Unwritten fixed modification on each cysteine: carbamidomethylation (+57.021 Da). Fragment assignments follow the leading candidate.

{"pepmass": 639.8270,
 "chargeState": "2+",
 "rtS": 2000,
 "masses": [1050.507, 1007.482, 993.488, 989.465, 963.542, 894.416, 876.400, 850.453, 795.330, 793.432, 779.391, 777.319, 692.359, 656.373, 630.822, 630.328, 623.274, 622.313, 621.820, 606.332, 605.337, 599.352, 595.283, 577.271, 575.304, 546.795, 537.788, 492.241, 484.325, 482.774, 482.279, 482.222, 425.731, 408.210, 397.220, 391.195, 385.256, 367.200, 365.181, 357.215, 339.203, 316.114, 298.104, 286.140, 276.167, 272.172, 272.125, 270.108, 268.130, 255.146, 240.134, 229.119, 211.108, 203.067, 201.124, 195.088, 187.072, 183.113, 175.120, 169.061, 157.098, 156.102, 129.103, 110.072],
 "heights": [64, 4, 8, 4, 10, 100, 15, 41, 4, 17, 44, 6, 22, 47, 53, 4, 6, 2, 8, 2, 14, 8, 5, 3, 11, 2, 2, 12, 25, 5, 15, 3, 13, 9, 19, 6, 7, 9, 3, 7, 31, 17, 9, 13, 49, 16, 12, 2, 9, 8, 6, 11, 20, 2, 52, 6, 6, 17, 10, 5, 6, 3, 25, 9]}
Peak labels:
* 175.120 = y1
* 272.172 = y2
* 385.256 = y3
* 484.325 = y4
* 599.352 = y5
* 656.373 = y6
* 793.432 = y7
* 397.220 = y7(2+)
* 850.453 = y8
* 425.731 = y8(2+)
* 963.542 = y9
* 546.795 = y10(2+)
* 575.304 = y11(2+)
* 187.072 = b2
* 316.114 = b3
* 623.274 = b6
* 795.330 = b8
* 1007.482 = b10
* 255.146 = y2-17
* 537.788 = y10-18(2+)
* 169.061 = b2-18
* 298.104 = b3-18
* 777.319 = b8-18
* 989.465 = b10-18
* 595.283 = a6
* 630.822 = prec-18(2+)
* 272.125 = GDV internal
* 110.072 = Imm-H
Proposed peptide: EGQ(+0.98)LGHGDVLPR
How sure: 0.99
Share of listed intensity explained: 38%
Bonds covered: 11 of 11
Protein match: Alsin (ALS2, Q96Q42)
Protein positions: 536-547
Protein's organism: Homo sapiens
Measured neutral mass: 1277.639 Da
Residues the ladder does not order: none
Looks chimeric with: EVGVDSSLTDTR (2+, m/z 639.81): b2 229.119, y2 276.167, b3 286.140, y3 391.195, y4 492.241, y6 692.359, y7 779.391, y8 894.416, y9 993.488, y10 1050.507

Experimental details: Sample: Homo sapiens. Proteolytic enzyme: trypsin. Frag. method: HCD.